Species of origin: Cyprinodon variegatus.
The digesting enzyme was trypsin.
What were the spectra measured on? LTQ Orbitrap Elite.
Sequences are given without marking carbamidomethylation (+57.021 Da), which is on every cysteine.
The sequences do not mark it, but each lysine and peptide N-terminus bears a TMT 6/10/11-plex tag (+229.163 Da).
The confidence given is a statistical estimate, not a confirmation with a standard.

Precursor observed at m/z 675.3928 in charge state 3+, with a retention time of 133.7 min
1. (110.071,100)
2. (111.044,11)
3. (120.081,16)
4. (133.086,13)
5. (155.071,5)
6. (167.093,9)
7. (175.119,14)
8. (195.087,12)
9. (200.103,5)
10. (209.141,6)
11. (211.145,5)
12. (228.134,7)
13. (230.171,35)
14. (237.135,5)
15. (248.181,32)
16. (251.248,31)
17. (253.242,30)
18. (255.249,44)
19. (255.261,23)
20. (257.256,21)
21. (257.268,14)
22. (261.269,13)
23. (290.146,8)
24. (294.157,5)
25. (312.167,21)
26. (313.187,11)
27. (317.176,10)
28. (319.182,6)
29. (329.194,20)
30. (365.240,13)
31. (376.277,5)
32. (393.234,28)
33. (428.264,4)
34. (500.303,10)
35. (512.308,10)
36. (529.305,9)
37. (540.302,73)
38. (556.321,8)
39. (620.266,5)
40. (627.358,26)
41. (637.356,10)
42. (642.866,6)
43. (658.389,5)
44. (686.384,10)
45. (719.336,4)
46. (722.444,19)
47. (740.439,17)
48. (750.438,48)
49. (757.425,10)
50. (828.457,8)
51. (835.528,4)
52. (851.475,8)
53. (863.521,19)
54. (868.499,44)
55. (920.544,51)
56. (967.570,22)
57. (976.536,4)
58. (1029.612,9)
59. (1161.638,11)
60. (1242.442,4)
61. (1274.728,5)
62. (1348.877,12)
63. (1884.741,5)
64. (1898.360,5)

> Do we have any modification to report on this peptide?
No, nothing to report.

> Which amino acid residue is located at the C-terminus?
Arginine, symbol R.

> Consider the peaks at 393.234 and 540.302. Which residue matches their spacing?
The gap is 147.068, which matches phenylalanine (F), residue mass 147.068.

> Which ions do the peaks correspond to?
110.071 = imm H, 540.302 = b2+, 920.544 = b6+, 750.438 = b4+, 868.499 = y8+, 230.171 = whole tag, 393.234 = b1+, 627.358 = y6+, 967.570 = y9+, 312.167 = y3-NH3+, 329.194 = y3+, 863.521 = b5+, 722.444 = a4+, 740.439 = y7+, 120.081 = imm F, 175.119 = y1+, 365.240 = a1+, 195.087 = internal-GH, 313.187 = internal-QIA, 512.308 = a2+, 637.356 = b3+, 167.093 = internal-GH-CO, 529.305 = b7++, 851.475 = y8-NH3+, 556.321 = y5+, 228.134 = internal-VQ, 642.866 = b9++, 209.141 = internal-HV-CO, 1274.728 = y12+, 211.145 = internal-PI, 294.157 = internal-GHV, 237.135 = internal-HV, 200.103 = internal-AQ, 428.264 = y4+, 835.528 = a5+

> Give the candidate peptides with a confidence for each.
YFPIIGHVQIAQVPGR
Reliability: 0.99

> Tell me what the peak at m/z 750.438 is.
The ion observed at m/z 750.438 is b4+. It represents the first 4 residues (YFPI), charge 1+.

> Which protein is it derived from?
Putative hydroxypyruvate isomerase (A0A3Q2DPR6), residues 204 to 219.